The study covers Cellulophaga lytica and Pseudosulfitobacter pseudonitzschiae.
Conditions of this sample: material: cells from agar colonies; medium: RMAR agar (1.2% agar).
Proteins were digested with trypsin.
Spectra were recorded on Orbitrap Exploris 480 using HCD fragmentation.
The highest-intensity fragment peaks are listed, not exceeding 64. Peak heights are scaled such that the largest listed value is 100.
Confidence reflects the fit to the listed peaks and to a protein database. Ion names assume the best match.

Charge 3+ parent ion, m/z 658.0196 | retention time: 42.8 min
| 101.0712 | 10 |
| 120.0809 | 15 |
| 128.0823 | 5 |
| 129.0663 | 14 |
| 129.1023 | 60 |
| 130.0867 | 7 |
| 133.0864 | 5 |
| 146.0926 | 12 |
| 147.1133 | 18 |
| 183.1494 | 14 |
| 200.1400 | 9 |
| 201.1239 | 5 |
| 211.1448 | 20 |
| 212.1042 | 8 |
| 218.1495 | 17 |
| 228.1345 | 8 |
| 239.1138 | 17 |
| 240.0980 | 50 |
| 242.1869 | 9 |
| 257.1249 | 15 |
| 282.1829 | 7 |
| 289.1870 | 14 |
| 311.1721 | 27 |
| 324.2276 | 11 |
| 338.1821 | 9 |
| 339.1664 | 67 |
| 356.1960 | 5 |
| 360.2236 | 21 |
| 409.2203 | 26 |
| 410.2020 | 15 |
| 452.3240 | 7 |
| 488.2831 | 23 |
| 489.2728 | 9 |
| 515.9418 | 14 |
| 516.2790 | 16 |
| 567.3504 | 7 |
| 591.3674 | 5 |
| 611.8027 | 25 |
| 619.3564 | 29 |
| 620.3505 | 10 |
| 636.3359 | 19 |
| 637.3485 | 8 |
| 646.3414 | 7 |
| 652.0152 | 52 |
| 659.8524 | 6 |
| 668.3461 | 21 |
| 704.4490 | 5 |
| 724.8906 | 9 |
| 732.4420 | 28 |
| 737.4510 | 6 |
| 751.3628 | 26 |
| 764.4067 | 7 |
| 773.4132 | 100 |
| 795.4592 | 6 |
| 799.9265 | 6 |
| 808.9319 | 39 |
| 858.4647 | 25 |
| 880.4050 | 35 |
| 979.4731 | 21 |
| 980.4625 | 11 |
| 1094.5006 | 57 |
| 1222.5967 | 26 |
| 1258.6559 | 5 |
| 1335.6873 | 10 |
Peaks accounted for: 147.1133 -> y1 | 218.1495 -> y2 | 289.1870 -> y3 | 360.2236 -> y4 | 489.2728 -> y5 | 636.3359 -> y6 | 751.3628 -> y7 | 880.4050 -> y8 | 979.4731 -> y9 | 1094.5006 -> y10 | 1222.5967 -> y11 | 611.8027 -> y11++ | 1335.6873 -> y12 | 668.3461 -> y12++ | 724.8906 -> y13++ | 773.4132 -> y14++ | 808.9319 -> y15++ | 858.4647 -> y16++ | 257.1249 -> b2 | 356.1960 -> b3 | 129.1023 -> y1-H2O | 130.0867 -> y1-NH3 | 200.1400 -> y2-H2O | 201.1239 -> y2-NH3 | 764.4067 -> y14-H2O++ | 799.9265 -> y15-H2O++ | 239.1138 -> b2-H2O | 240.0980 -> b2-NH3 | 338.1821 -> b3-H2O | 339.1664 -> b3-NH3 | 409.2203 -> b4-H2O | 410.2020 -> b4-NH3 | 619.3564 -> b6-H2O | 732.4420 -> b7-H2O | 488.2831 -> b9-H2O++ | 659.8524 -> b12-H2O++ | 101.0712 -> a1 | 652.0152 -> parent-H2O+++ | 183.1494 -> internal PL-CO | 211.1448 -> internal PL | 228.1345 -> internal QV | 242.1869 -> internal LK | 282.1829 -> internal APL | 324.2276 -> internal PLL | 452.3240 -> internal PLLK | 567.3504 -> internal PLLKD | 120.0809 -> F immonium
Peptide: QQVAPLLKDVEDFEAAAK (very high)
Modifications: none | Calculated monoisotopic mass: 1971.0313 Da | Matched intensity: 86% | Protein match: Endolytic murein transglycosylase (mltG, F0REP8) | Residues: 56-73 | Species: Cellulophaga lytica | Residues the ladder does not order: none